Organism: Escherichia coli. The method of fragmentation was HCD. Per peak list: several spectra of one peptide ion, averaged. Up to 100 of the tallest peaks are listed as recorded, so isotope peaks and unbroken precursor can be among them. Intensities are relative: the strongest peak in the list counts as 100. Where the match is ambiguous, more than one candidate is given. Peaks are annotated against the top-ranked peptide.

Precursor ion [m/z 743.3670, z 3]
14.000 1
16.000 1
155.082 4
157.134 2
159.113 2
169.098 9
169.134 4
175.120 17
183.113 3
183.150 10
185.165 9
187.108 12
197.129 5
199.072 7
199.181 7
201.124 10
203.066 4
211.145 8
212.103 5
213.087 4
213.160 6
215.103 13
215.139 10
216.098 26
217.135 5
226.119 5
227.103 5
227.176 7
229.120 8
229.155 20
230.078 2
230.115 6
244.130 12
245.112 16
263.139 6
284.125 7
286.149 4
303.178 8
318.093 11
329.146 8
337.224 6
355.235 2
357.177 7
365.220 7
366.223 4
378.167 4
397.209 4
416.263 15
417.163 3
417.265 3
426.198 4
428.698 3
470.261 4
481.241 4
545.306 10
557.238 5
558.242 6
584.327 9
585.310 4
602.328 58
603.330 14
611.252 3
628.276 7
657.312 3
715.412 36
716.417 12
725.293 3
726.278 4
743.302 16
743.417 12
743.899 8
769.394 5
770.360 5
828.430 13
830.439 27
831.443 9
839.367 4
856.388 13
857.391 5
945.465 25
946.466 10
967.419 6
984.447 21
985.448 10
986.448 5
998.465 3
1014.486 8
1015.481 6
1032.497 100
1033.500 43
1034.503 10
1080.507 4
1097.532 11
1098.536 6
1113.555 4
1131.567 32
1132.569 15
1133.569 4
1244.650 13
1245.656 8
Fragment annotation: 175.120 = y(1) +R; 303.178 = y(2) +Q; 416.263 = y(3) +L; 545.306 = y(4) +E; 602.328 = y(5) +G; 715.412 = y(6) +L; 830.439 = y(7) +D; 945.465 = y(8) +D; 1032.497 = y(9) +S; 1131.567 = y(10) +V; 1244.650 = y(11) +L; 215.103 = b(2) +VD; 329.146 = b(3) +N; 426.198 = b(4) +P; 557.238 = b(5) +M; 628.276 = b(6) +A; 856.388 = b(8) +DL; 984.447 = b(9) +Q; 1097.532 = b(10) +L; 286.149 = y(2)-NH3; 1014.486 = y(9)-H2O; 1113.555 = y(10)-H2O; 611.252 = b(6)-NH3; 725.293 = b(7)-H2O; 726.278 = b(7)-NH3; 839.367 = b(8)-NH3; 967.419 = b(9)-NH3; 1080.507 = b(10)-NH3; 187.108 = a(2); 185.165 = internal LV-CO; 201.124 = internal DL-CO; 203.066 = internal SD; 212.103 = internal NP; 213.160 = internal LV; 229.120 = internal DL; 230.078 = internal DN; 318.093 = internal SDD; 355.235 = internal LQL; 357.177 = internal DLQ; 417.163 = internal VSDD; 470.261 = internal DLQL; 417.265 = y(3) M+1; 603.330 = y(5) M+1; 716.417 = y(6) M+1; 831.443 = y(7) M+1; 857.391 = b(8) M+1; 946.466 = y(8) M+1; 985.448 = b(9) M+1; 986.448 = b(9) M+2; 1015.481 = y(9)-H2O M+1; 1033.500 = y(9) M+1; 1034.503 = y(9) M+2; 1098.536 = b(10) M+1; 1132.569 = y(10) M+1; 1133.569 = y(10) M+2; 1245.656 = y(11) M+1
Sequences that fit:
1) VDNPMADLQLVSDDLGELQR, probability 99%
Mods: none | Molecular formula: C93H154N26O35S | Calculated mass: 2227.0791 Da | Explained intensity: 70% | Protein: Hydroxylamine reductase (hcp, P75825) | Residues: 111-130 | Order not fixed by the main ion series: V1-D2, D7-L8